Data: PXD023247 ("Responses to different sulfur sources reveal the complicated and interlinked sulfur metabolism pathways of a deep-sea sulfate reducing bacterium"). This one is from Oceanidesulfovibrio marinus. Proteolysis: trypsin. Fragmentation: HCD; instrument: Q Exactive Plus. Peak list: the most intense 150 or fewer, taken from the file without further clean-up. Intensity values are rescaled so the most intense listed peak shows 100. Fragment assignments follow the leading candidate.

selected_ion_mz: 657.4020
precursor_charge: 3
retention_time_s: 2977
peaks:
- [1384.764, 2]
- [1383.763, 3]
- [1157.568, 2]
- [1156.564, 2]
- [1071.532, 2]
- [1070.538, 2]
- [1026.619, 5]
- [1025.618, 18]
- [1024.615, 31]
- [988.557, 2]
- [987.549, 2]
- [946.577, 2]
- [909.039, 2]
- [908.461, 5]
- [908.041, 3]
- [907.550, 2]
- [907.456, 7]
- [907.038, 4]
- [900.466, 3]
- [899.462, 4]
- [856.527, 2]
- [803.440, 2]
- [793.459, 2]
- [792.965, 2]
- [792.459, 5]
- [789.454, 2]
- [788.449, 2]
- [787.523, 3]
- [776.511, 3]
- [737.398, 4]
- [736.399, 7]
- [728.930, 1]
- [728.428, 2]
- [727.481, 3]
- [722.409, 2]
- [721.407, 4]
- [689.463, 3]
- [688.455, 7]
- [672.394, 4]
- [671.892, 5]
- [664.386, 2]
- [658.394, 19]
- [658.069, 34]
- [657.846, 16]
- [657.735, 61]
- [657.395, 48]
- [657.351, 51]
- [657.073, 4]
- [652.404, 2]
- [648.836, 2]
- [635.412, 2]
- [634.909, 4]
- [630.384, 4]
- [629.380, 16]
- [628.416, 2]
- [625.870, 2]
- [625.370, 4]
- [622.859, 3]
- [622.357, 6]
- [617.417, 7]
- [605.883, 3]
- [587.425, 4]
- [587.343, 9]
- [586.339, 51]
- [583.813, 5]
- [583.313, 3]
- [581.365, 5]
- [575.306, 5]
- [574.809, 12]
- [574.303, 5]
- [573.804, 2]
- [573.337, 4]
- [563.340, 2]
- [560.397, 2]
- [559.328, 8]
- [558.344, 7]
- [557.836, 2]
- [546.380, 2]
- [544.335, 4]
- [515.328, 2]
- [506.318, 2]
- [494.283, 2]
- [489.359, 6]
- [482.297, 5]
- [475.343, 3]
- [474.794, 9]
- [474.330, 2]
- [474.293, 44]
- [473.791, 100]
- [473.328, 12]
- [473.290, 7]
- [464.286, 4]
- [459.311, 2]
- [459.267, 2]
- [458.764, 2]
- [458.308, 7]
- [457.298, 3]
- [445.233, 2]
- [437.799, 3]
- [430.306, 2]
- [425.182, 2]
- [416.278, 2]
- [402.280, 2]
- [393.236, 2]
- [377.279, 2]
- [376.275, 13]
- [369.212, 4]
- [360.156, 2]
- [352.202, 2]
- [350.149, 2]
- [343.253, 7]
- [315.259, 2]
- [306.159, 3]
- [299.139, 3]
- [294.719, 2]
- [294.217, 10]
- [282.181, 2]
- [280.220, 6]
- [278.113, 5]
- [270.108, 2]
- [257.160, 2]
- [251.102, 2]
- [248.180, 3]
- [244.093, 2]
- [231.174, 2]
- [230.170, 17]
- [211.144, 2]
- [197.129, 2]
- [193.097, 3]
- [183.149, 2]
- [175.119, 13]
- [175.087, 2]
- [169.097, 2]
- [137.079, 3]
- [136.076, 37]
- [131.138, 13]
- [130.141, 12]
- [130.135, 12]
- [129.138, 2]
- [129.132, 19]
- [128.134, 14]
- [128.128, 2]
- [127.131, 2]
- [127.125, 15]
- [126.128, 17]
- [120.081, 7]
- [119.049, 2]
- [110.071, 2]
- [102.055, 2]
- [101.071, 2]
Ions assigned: 175.119 y1+ +R, 515.328 y4+ +QIV, 628.416 y5+ +I, 727.481 y6+ +V, 856.527 y7+ +E, 464.286 y8++ +A, 1024.615 y9+ +P, 1383.763 y12+ +PFD, 587.425 b1+ +(tmt)-K(tmt), 294.217 b1++, 416.278 b3++ +PF, 946.577 b4+ +D, 473.791 b4++, 557.836 b6++ +PA, 622.357 b7++ +E, 671.892 b8++ +V, 728.428 b9++ +I, 792.459 b10++ +Q, 257.160 y2-NH3+, 657.395 p+++, 360.156 internal-PFD, 101.071 imm Q, 102.055 imm E, 120.081 imm F, 230.170 tag ion, 126.128 reporter ion, 127.125 reporter ion, 127.131 reporter ion, 128.128 reporter ion, 128.134 reporter ion, 129.132 reporter ion, 129.138 reporter ion, 130.135 reporter ion, 130.141 reporter ion, 131.138 reporter ion, 231.174 tag ion M+1, 294.719 b1++ M+1, 474.293 b4++ M+1, 474.794 b4++ M+2, 622.859 b7++ M+1, 657.735 p+++ M+1, 658.069 p+++ M+2, 672.394 b8++ M+1, 728.930 b9++ M+1, 792.965 b10++ M+1, 1025.618 y9+ M+1, 1026.619 y9+ M+2, 1384.764 y12+ M+1
Top hit: (tmt)-K(tmt)PFDPAEVIQIVR
Probability: 0.99
Next best: none close
Modifications: a TMT 6/10/11-plex tag on the N-terminus and a TMT 6/10/11-plex tag on K1
Formula: C86[13C]8H154N20[15N]2O23
Calculated mass: 1969.1766 Da
Error: +3.8 ppm
Matched intensity: 52%
Backbone bonds with an ion: 10 of 12
From protein: Response regulator (DQK91_07415, A0A6P1ZIU4)
Observed mass: 1969.184 Da
Order taken from the database: P2-F3, I11-V12